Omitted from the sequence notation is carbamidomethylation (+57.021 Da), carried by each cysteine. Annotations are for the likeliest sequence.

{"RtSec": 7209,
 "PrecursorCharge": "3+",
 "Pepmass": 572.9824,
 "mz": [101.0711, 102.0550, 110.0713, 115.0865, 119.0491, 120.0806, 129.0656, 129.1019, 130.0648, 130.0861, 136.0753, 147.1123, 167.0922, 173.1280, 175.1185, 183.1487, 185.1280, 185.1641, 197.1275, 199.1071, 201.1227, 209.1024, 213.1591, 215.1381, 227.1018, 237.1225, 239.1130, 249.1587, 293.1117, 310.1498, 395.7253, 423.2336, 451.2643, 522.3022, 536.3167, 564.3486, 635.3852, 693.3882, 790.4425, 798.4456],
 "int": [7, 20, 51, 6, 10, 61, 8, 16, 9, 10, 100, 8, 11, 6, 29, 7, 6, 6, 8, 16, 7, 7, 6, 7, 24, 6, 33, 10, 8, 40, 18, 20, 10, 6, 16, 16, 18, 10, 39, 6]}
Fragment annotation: 175.1185 (y1) | 451.2643 (y3) | 564.3486 (y4) | 693.3882 (y5) | 790.4425 (y6) | 395.7253 (y6²⁺) | 239.1130 (b2) | 310.1498 (b3) | 423.2336 (b4) | 536.3167 (b5) | 635.3852 (b6) | 798.4456 (b7) | 185.1280 (internal AI) | 185.1641 (internal IV-CO) | 199.1071 (internal EP-CO) | 209.1024 (internal HA) | 213.1591 (internal IV) | 227.1018 (internal EP) | 293.1117 (internal YE) | 102.0550 (imm E) | 110.0713 (imm H) | 136.0753 (imm Y)
Potential peptides:
  THAIIVYEPEIYLR: firm, 99%
Mods: none
Elemental formula: C81H125N19O22
Calculated monoisotopic mass: 1715.9247 Da
Error: +0.4 ppm
Intensity explained: 71%
Backbone bonds with an ion: 11 of 13
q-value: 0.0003

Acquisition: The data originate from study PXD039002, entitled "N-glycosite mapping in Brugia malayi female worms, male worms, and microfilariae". The biological source of the sample is Brugia malayi. The study maps N-linked glycosylation sites across the proteome of the filarial parasite Brugia malayi at three host stages: adult female worms, adult male worms and microfilariae. Tryptic peptides were deglycosylated with PNGase F in 18O water, either without enrichment (total) or after Fbs1-GYR enrichment of N-glycopeptides. Each stage sample was a pooled lysate analysed in technical triplicate. Sample conditions: material: microfilariae; time: microfilariae; treatment: PNGase F deglycosylation in 18O water; extract: total tryptic peptides (no enrichment). Protein cleavage by trypsin. Recorded with HCD fragmentation (instrument: Q Exactive).